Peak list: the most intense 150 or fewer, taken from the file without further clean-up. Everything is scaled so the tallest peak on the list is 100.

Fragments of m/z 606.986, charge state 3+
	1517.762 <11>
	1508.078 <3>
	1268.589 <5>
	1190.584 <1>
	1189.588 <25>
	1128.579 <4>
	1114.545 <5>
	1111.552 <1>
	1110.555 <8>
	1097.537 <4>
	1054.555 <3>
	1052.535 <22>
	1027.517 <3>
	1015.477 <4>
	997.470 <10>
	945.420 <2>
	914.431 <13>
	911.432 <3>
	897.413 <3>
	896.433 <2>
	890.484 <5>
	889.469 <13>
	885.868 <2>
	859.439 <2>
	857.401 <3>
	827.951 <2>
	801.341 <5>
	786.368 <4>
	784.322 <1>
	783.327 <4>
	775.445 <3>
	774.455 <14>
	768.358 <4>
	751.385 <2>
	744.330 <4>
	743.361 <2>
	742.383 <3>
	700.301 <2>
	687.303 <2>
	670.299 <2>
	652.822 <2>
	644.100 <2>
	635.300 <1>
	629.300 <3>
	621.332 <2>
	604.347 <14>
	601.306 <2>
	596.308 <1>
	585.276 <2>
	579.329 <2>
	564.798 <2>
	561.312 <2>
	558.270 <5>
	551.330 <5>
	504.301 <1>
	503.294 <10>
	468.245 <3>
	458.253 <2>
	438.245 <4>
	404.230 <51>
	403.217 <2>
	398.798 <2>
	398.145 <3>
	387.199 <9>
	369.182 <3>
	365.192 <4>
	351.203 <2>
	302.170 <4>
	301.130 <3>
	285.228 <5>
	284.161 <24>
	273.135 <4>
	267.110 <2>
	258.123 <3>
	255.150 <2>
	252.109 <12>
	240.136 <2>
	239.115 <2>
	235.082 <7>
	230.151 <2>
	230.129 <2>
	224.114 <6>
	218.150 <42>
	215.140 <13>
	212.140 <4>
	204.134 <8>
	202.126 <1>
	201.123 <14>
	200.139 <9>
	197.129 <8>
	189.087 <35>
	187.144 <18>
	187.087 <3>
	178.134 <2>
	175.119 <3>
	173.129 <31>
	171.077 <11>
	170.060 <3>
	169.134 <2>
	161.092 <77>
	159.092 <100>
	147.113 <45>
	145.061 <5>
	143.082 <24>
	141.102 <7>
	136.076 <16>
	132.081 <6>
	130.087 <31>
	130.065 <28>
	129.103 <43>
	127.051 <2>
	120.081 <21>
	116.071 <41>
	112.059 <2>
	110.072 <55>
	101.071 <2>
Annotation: y1 +K = 147.113; y2 +A = 218.150; y3 +W = 404.230; y4 +V = 503.294; y5 +T = 604.347; y7 +GI = 774.455; y8 +D = 889.469; y9 +Y = 1052.535; y10 +H = 1189.588; y13 +TLN = 1517.762; y15++ +SL = 859.439; b2 +TS = 189.087; b3 +L = 302.170; b4 +T = 403.217; y1-H2O = 129.103; y1-NH3 = 130.087; y2-H2O = 200.139; y2-NH3 = 201.123; y3-NH3 = 387.199; b2-H2O = 171.077; b3-H2O = 284.161; a2 = 161.092; prec-NH3+++ = 601.306; int(LT-CO) = 187.144; int(LT-H2O) = 197.129; int(LT) = 215.140; int(NH-CO) = 224.114; int(WA-CO) = 230.129; int(NH) = 252.109; int(WA) = 258.123; int(HY-CO) = 273.135; int(HY) = 301.130; int(LNH) = 365.192; H immonium = 110.072; Y immonium = 136.076; W immonium = 159.092; y2-NH3 isotope = 202.126; y4 isotope = 504.301; y10 isotope = 1190.584
Best candidate: TSLTLNHYDGITVWAK
Confidence in the match: 0.99
PTMs: none; Molecular formula: C83H127N21O25; Calculated monoisotopic mass: 1817.9312 Da; Protein: Uncharacterized protein (TPE_2137, S6A4P2); Position in protein: 45-60

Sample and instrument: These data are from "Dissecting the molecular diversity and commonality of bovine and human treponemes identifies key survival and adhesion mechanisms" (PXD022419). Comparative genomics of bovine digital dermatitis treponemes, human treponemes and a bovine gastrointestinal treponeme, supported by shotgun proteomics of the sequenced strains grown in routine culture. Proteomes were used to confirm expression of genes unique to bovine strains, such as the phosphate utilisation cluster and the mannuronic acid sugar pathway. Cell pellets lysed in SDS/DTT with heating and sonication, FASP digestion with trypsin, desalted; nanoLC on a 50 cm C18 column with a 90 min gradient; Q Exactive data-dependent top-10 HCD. The sample: organism: Treponema pedis; material: cell pellet. Proteins were cut into peptides with trypsin. Data acquired on Q Exactive.